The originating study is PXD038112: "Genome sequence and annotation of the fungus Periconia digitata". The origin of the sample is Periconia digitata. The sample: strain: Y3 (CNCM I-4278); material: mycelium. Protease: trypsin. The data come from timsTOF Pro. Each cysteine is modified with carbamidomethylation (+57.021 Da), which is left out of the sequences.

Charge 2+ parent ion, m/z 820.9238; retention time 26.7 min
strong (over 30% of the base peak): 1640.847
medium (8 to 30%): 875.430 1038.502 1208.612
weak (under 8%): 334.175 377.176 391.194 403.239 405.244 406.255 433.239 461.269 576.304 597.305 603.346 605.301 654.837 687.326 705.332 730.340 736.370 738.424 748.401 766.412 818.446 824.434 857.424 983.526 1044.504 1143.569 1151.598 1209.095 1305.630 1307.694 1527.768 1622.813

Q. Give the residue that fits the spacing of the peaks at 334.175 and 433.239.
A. The residue matching the gap of 99.064 is valine (V), residue mass 99.068.

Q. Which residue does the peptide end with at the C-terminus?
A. Lysine, symbol K.

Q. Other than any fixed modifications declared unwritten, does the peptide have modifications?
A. No, there is none to report.

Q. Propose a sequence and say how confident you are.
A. IGYVGIYGIEDGKEK, 99%

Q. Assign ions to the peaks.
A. prec (1640.847), y9 (1038.502), y8 (875.430), y11 (1208.612), y12 (1307.694), y14 (1527.768), y6 (705.332), y4 (461.269), y5 (576.304), y10 (1151.598), b6 (603.346), b3 (334.175), int. GIYG (391.194), y6-H2O (687.326), b4 (433.239), b7 (766.412), b7-H2O (748.401), y8-H2O (857.424)

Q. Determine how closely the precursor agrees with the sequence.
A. The calculated m/z is 820.9301, so the error is -7.7 ppm.